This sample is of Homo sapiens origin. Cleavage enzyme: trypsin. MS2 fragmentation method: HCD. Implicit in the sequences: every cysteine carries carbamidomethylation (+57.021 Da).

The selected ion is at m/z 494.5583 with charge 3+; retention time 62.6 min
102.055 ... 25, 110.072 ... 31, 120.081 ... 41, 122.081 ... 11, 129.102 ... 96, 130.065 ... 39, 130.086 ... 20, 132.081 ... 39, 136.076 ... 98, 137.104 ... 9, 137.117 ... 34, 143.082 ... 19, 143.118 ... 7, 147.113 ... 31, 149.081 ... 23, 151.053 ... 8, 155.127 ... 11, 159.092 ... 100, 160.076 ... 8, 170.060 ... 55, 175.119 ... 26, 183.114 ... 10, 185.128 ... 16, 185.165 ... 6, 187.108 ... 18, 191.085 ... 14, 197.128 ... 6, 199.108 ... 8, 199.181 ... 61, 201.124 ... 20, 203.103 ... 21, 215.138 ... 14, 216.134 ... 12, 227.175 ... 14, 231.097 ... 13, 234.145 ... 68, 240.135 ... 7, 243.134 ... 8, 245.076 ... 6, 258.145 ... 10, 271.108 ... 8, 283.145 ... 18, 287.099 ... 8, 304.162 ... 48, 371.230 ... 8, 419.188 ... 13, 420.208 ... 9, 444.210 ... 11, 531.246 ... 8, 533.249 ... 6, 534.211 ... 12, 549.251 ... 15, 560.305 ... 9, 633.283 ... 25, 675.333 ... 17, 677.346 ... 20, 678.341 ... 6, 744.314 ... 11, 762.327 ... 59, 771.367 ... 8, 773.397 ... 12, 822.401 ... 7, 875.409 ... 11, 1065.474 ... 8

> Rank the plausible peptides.
1. WTEDSWKEADSK (confident, 99%)

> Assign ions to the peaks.
159.092 = imm(W), 129.102 = y1-H2O, 234.145 = y2, 147.113 = y1, 102.055 = imm(E), 130.086 = y1-NH3, 677.346 = y6, 549.251 = y5, 216.134 = y2-H2O, 444.210 = internal KEAD, 420.208 = y4, 531.246 = y5-H2O, 1065.474 = y9, 533.249 = y9(2+)

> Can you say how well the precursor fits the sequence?
Theoretical m/z 494.5563; mass error +4.1 ppm.

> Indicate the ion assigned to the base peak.
m/z 159.092 represents imm(W), namely the immonium ion of tryptophan.

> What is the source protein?
Poly(A)-specific ribonuclease PARN (PARN, O95453), residues 526 to 537.

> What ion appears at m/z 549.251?
m/z 549.251 is assigned as y5, that is, the last 5 residues (EADSK), charge 1+.